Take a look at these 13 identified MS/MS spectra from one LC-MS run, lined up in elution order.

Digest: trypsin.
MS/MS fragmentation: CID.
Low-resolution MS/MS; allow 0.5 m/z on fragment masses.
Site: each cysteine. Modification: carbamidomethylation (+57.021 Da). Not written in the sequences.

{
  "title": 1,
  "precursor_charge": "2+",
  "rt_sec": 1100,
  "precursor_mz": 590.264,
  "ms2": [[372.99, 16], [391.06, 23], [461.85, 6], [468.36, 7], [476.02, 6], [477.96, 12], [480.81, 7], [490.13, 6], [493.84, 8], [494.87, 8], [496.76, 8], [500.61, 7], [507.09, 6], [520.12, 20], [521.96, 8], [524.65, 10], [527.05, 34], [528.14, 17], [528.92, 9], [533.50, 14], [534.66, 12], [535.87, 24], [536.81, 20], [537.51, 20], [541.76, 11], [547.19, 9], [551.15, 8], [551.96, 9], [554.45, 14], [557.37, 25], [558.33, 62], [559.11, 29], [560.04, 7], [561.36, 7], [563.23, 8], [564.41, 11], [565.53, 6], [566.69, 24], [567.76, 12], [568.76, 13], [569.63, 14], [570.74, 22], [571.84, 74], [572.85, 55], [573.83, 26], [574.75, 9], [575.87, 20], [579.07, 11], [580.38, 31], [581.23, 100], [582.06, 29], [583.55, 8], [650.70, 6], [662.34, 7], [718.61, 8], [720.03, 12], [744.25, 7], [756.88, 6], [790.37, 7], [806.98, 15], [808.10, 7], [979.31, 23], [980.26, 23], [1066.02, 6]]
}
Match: LSGDSEAEM[Oxidation]PK [99%]
Elemental formula: C47H78N12O21S
Matched peaks:
| m/z | ion |
|---|---|
| 372.99 | b4 |
| 391.06 | y3 |
| 490.13 | y9 2+ |
| 520.12 | y4 |
| 581.23 | prec-H2O 2+ |
| 979.31 | y9 |

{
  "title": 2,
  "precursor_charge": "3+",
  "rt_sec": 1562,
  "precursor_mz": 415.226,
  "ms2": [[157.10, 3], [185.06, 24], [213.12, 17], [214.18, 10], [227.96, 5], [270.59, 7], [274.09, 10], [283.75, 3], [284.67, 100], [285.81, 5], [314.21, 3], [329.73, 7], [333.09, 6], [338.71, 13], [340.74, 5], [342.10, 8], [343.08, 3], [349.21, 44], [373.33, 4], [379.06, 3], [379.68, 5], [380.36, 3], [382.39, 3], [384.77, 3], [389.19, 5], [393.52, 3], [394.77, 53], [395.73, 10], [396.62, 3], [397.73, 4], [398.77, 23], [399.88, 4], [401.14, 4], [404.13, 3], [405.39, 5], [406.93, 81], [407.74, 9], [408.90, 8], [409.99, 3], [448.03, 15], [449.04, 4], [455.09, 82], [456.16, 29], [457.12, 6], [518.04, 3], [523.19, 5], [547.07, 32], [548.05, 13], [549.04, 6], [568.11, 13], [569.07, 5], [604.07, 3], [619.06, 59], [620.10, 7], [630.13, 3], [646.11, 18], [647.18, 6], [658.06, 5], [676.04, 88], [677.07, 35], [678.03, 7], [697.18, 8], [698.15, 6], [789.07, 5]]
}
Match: RGQILEVDGEK [99%]
Elemental formula: C52H90N16O19
Matched peaks:
| m/z | ion |
|---|---|
| 274.09 | y5 2+ |
| 284.67 | b5 2+ |
| 333.09 | y3 |
| 338.71 | y6 2+ |
| 342.10 | b3 |
| 349.21 | b6 2+ |
| 394.77 | y7 2+ |
| 398.77 | b7 2+ |
| 448.03 | y4 |
| 449.04 | y4 M+1 |
| 455.09 | b4 |
| 547.07 | y5 |
| 548.05 | y5 M+1 |
| 568.11 | b5 |
| 569.07 | b5 M+1 |
| 676.04 | y6 |
| 677.07 | y6 M+1 |
| 697.18 | b6 |

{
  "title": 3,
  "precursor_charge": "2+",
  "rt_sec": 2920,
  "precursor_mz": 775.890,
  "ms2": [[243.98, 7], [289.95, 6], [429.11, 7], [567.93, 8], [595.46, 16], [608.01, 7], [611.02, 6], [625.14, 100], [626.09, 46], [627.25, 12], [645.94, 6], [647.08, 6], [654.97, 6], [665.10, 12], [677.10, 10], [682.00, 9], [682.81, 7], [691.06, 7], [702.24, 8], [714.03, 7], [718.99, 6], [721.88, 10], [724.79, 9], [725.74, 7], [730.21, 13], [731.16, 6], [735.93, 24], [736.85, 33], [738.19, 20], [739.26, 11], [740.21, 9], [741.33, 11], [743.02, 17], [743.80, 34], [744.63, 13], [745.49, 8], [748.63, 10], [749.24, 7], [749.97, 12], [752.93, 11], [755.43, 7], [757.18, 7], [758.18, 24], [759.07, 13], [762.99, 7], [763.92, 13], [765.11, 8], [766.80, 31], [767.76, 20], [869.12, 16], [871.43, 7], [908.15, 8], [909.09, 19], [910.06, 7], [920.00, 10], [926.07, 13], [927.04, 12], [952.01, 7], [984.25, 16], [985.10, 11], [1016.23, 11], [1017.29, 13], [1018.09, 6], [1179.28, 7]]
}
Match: LGSNYM[Oxidation]MLPVNAPK [95%]
Elemental formula: C68H111N17O20S2
Matched peaks:
| m/z | ion |
|---|---|
| 243.98 | y2 |
| 429.11 | y4 |
| 608.01 | y6-NH3 |
| 625.14 | y6 |
| 626.09 | y6 M+1 |
| 647.08 | y11 2+ |
| 665.10 | b6-NH3 |
| 682.00 | b6 |
| 738.19 | y7 |
| 739.26 | y7 M+1 |
| 766.80 | prec-H2O 2+ |
| 869.12 | y8 |
| 908.15 | b8-H2O |
| 909.09 | b8-NH3 |
| 910.06 | b8-NH3 M+1 |
| 926.07 | b8 |
| 1016.23 | y9 |
| 1179.28 | y10 |

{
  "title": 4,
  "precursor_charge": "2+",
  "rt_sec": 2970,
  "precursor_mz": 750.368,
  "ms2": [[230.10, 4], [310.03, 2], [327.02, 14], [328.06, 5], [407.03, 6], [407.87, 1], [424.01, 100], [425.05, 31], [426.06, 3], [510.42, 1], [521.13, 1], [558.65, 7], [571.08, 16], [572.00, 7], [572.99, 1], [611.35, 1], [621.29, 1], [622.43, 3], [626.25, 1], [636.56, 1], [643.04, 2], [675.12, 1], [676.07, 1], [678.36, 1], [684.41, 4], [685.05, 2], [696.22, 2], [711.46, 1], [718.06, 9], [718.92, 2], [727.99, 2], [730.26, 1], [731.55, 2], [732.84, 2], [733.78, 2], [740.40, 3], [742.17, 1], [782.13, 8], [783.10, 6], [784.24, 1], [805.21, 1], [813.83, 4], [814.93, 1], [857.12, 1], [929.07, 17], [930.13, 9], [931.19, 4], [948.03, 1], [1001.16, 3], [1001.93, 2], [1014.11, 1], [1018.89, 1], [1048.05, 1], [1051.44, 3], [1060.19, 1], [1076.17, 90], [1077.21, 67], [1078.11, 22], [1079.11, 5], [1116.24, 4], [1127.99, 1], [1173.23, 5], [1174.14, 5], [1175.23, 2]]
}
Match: SANTSHAIFFPPPN [90%]
Elemental formula: C69H98N18O20
Matched peaks:
| m/z | ion |
|---|---|
| 230.10 | y2 |
| 310.03 | y3-NH3 |
| 327.02 | y3 |
| 407.03 | y4-NH3 |
| 407.87 | y4-NH3 M+1 |
| 424.01 | y4 |
| 425.05 | y4 M+1 |
| 571.08 | y5 |
| 572.00 | y5 M+1 |
| 718.06 | y6 |
| 718.92 | y6 M+1 |
| 782.13 | b8 |
| 929.07 | b9 |
| 930.13 | b9 M+1 |
| 1076.17 | b10 |
| 1077.21 | b10 M+1 |
| 1173.23 | b11 |

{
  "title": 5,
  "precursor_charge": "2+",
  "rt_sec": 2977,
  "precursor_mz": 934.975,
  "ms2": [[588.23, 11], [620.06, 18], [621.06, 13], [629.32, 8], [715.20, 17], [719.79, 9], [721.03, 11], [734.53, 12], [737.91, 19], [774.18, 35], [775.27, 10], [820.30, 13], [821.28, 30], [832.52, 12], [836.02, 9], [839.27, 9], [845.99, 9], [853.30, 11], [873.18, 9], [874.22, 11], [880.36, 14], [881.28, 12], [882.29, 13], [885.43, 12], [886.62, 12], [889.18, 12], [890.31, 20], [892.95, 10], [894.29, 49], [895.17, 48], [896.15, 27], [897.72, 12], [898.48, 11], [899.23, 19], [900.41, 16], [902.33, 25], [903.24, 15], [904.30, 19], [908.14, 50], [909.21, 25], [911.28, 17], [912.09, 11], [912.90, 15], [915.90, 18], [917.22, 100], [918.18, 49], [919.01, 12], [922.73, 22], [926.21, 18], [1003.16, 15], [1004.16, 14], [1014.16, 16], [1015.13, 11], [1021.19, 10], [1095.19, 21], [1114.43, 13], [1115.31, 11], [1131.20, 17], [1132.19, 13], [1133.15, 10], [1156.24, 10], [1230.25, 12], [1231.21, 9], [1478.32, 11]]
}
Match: KFDFTVQNDGEQVTLK [90%]
Elemental formula: C83H129N21O28
Matched peaks:
| m/z | ion |
|---|---|
| 588.23 | y5 |
| 721.03 | b6-NH3 |
| 737.91 | b6 |
| 774.18 | y7 |
| 775.27 | y7 M+1 |
| 889.18 | y8 |
| 1003.16 | y9 |
| 1095.19 | b9 |
| 1131.20 | y10 |
| 1132.19 | y10 M+1 |
| 1230.25 | y11 |
| 1231.21 | y11 M+1 |
| 1478.32 | y13 |

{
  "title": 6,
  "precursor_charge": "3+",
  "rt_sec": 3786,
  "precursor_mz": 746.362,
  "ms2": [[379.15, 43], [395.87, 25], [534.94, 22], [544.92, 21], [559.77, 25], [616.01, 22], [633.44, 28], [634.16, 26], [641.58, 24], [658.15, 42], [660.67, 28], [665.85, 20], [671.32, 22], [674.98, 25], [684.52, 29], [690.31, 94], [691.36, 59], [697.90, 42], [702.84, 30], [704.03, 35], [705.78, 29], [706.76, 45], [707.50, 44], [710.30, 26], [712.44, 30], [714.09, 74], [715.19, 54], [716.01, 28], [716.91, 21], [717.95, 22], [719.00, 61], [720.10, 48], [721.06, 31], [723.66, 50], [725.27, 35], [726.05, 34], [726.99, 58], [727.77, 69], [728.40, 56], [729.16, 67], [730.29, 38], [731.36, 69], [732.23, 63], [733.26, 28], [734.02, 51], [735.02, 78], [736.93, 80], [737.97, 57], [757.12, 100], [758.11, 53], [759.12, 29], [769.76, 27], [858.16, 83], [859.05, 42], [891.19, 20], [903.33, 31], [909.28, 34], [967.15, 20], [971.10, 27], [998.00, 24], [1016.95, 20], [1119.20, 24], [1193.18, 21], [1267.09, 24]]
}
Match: EQGVATADPSYFITPENIER [90%]
Elemental formula: C98H149N25O35
Matched peaks:
| m/z | ion |
|---|---|
| 559.77 | y9 2+ |
| 634.16 | b12 2+ |
| 641.58 | y10 2+ |
| 690.31 | b13 2+ |

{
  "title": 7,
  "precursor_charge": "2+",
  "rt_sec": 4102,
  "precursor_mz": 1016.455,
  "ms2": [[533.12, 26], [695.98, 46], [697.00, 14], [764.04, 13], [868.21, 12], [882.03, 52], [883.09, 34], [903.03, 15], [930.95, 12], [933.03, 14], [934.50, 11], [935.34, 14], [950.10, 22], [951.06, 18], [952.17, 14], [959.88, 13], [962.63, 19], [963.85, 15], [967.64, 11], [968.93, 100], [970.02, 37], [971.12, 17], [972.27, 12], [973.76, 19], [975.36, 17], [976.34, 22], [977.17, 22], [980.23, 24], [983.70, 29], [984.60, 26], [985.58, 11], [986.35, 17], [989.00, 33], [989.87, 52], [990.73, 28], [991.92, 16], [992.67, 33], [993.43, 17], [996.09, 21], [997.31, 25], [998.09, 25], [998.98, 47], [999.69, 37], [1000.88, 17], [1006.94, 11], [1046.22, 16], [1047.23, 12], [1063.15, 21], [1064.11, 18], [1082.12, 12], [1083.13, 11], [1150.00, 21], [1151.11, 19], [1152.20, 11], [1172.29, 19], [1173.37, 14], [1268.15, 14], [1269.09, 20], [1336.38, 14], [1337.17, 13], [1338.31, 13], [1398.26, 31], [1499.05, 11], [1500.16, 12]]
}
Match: NLYIMEDALSGEYGEDGR [90%]
Elemental formula: C86H130N22O33S
Matched peaks:
| m/z | ion |
|---|---|
| 533.12 | y5 |
| 695.98 | y6 |
| 697.00 | y6 M+1 |
| 764.04 | b6 |
| 882.03 | y8 |
| 883.09 | y8 M+1 |
| 933.03 | b8-NH3 |
| 950.10 | b8 |
| 968.93 | y9 |
| 970.02 | y9 M+1 |
| 1046.22 | b9-NH3 |
| 1047.23 | b9-NH3 M+1 |
| 1063.15 | b9 |
| 1064.11 | b9 M+1 |
| 1082.12 | y10 |
| 1268.15 | y12 |
| 1336.38 | b12 |

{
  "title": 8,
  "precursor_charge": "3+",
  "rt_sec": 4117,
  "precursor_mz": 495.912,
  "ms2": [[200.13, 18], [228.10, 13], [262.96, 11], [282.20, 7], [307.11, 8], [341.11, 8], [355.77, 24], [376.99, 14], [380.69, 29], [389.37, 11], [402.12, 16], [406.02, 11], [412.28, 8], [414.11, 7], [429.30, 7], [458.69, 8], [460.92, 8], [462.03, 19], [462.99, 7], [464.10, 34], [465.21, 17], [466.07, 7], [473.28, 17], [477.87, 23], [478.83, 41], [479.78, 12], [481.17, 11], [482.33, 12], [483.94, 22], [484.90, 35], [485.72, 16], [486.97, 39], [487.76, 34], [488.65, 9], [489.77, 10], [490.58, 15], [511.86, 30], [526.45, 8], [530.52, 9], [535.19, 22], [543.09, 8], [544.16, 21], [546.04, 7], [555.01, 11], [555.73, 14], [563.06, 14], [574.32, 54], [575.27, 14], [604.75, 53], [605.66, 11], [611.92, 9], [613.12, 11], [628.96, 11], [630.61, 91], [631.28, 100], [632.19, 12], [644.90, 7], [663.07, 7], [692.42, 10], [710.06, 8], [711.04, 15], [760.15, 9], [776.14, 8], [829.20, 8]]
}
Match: ESAFEVIFVSSDR [90%]
Elemental formula: C66H100N16O23
Matched peaks:
| m/z | ion |
|---|---|
| 282.20 | y5 2+ |
| 355.77 | y6 2+ |
| 376.99 | y3 |
| 412.28 | y7 2+ |
| 462.03 | y8 2+ or b8 2+ |
| 464.10 | y4 |
| 511.86 | b9 2+ |
| 526.45 | y9 2+ |

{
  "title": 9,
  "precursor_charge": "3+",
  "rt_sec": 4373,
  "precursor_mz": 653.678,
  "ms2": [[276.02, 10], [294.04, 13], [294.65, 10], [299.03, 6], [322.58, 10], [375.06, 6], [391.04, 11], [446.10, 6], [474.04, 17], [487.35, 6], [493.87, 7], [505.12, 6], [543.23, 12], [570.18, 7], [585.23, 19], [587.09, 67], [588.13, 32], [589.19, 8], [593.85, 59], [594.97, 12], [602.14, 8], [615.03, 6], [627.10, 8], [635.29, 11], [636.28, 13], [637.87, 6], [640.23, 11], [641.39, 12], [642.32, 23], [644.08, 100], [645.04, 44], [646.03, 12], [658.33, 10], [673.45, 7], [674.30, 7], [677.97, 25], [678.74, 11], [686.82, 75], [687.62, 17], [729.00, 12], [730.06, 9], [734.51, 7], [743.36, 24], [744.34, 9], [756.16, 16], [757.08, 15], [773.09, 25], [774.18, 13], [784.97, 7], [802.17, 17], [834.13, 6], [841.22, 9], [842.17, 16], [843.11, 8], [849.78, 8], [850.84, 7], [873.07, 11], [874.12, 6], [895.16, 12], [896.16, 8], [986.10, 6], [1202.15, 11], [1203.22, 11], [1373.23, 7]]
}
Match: IFNVLGETVDNLGPVDTR [99%]
Elemental formula: C86H139N23O29
Matched peaks:
| m/z | ion |
|---|---|
| 276.02 | y2 |
| 294.04 | y5 2+ or b5 2+ |
| 322.58 | y6 2+ or b6 2+ |
| 375.06 | b3 |
| 391.04 | y3 |
| 446.10 | a4 |
| 474.04 | b4 |
| 543.23 | y10 2+ |
| 587.09 | y5 or b5 |
| 593.85 | y11 2+ |
| 602.14 | b11 2+ |
| 627.10 | b6-NH3 or y6-NH3 |
| 644.08 | y6 |
| 645.04 | y6 M+1 |
| 658.33 | y12 2+ or b12 2+ |
| 686.82 | b13 2+ or y13 2+ |
| 743.36 | y14 2+ |
| 756.16 | b7-NH3 |
| 773.09 | b7 |
| 774.18 | b7 M+1 |
| 784.97 | b15 2+ |
| 841.22 | y16-NH3 2+ or y16-H2O 2+ |
| 842.17 | b16 2+ |
| 849.78 | y16 2+ |

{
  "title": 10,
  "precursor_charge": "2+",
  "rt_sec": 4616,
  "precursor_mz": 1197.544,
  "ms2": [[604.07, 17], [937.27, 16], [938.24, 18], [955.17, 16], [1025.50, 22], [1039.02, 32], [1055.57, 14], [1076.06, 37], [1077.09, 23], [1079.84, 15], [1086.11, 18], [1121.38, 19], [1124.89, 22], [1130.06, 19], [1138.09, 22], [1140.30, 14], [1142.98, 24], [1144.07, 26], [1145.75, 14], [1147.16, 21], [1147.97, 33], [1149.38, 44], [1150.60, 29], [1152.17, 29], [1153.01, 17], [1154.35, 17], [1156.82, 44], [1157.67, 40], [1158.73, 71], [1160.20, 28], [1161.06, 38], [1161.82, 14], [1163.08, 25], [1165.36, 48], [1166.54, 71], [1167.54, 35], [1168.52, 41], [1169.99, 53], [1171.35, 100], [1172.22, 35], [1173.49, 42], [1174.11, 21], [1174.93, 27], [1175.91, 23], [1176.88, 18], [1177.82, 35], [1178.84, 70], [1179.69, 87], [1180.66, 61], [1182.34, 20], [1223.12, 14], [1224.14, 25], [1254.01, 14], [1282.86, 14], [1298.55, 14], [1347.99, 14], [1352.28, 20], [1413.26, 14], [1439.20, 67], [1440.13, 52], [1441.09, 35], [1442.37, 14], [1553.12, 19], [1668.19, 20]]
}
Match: ELLANDADISEFDDELYFM[Oxidation]K [90%]
Elemental formula: C106H156N22O39S
Matched peaks:
| m/z | ion |
|---|---|
| 604.07 | y4 |
| 937.27 | b9-H2O |
| 938.24 | b9-NH3 |
| 955.17 | b9 |
| 1076.06 | y8 |
| 1077.09 | y8 M+1 |
| 1154.35 | b11-NH3 |
| 1171.35 | b11 |
| 1172.22 | b11 M+1 |
| 1223.12 | y9 |
| 1352.28 | y10 |
| 1439.20 | y11 |
| 1440.13 | y11 M+1 |

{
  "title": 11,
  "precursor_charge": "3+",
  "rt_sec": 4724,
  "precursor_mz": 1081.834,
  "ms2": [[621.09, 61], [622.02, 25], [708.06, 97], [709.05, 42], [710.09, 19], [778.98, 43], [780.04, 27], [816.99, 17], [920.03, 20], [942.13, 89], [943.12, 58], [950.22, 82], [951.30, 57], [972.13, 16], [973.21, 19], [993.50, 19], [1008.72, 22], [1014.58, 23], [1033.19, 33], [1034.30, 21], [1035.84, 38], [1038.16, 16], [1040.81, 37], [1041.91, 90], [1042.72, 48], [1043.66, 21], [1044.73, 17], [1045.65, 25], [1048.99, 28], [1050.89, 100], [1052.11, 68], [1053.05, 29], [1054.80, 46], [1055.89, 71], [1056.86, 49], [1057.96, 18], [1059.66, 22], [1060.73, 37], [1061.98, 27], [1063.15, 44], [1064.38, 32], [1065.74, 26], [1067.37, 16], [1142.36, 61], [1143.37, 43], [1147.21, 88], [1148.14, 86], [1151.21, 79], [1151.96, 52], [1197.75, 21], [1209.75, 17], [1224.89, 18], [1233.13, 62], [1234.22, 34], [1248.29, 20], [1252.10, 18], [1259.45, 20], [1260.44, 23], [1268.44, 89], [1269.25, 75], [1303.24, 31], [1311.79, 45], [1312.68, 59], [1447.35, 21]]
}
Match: LLFLHVQVPDEDGFNDM[Oxidation]DSIYASPDDFK [90%]
Elemental formula: C146H211N33O49S
Matched peaks:
| m/z | ion |
|---|---|
| 621.09 | y5 |
| 622.02 | y5 M+1 |
| 708.06 | y6 |
| 709.05 | y6 M+1 |
| 778.98 | y7 |
| 780.04 | y7 M+1 |
| 816.99 | y14 2+ |
| 942.13 | y8 |
| 943.12 | y8 M+1 |
| 950.22 | b8 |
| 951.30 | b8 M+1 |
| 1038.16 | y9-NH3 or y27-H2O 3+ |
| 1142.36 | y10 |
| 1143.37 | y10 M+1 |
| 1147.21 | y20 2+ |
| 1151.21 | b20 2+ |
| 1233.13 | b21 2+ |
| 1259.45 | b22-H2O 2+ |
| 1268.44 | b22 2+ |
| 1311.79 | b23 2+ |

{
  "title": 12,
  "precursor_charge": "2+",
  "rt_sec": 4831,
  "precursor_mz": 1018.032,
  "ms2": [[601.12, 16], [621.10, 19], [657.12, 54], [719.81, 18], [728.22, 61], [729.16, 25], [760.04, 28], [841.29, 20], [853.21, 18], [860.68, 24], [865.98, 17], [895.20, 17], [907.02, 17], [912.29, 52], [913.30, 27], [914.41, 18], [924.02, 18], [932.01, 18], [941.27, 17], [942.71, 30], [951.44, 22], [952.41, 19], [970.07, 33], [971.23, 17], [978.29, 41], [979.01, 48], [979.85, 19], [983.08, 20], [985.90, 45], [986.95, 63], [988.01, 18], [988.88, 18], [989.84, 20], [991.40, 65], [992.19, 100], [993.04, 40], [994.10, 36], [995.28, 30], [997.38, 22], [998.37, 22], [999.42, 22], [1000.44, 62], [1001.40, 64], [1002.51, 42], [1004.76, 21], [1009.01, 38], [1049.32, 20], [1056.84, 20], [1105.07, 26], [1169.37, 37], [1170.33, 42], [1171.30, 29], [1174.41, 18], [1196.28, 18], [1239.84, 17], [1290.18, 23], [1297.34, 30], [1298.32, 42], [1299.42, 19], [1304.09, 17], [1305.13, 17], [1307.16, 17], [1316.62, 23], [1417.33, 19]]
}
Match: M[Oxidation]FNDDVQGTVAIAGLLGAVK [90%]
Elemental formula: C89H147N23O29S
Matched peaks:
| m/z | ion |
|---|---|
| 657.12 | y7 |
| 728.22 | y8 |
| 729.16 | y8 M+1 |
| 841.29 | y9 |
| 865.98 | b7 |
| 895.20 | a8 or y10-NH3 |
| 912.29 | y10 |
| 913.30 | y10 M+1 |
| 1009.01 | prec-H2O 2+ |
| 1169.37 | y13 |
| 1297.34 | y14 |
| 1307.16 | b12 |
| 1417.33 | b14-H2O |

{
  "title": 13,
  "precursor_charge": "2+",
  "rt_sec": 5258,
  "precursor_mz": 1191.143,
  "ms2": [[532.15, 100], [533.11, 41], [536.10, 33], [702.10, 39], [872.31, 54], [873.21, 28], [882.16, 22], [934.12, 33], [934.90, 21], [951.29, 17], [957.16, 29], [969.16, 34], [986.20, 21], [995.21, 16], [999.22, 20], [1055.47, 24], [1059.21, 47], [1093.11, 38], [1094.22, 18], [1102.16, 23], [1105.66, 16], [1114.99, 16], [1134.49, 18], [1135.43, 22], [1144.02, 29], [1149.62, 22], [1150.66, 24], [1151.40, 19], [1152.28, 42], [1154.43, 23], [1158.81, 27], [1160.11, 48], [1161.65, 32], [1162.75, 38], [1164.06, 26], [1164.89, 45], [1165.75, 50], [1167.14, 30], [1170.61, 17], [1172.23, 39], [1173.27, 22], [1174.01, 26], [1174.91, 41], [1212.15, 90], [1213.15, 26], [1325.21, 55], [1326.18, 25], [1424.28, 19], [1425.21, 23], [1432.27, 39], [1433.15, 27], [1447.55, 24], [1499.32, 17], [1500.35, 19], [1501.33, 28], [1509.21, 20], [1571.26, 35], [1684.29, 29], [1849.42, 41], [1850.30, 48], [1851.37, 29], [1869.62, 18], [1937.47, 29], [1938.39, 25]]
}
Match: TAVLEGPDVGNVEDIGLGIPIFR [90%]
Elemental formula: C107H173N27O34
Matched peaks:
| m/z | ion |
|---|---|
| 532.15 | y4 |
| 533.11 | y4 M+1 |
| 702.10 | y6 |
| 872.31 | y8 |
| 873.21 | y8 M+1 |
| 882.16 | b9 |
| 934.12 | y18 2+ |
| 999.22 | y19 2+ |
| 1055.47 | y20 2+ |
| 1134.49 | b12-H2O |
| 1135.43 | b12-NH3 |
| 1152.28 | b12 |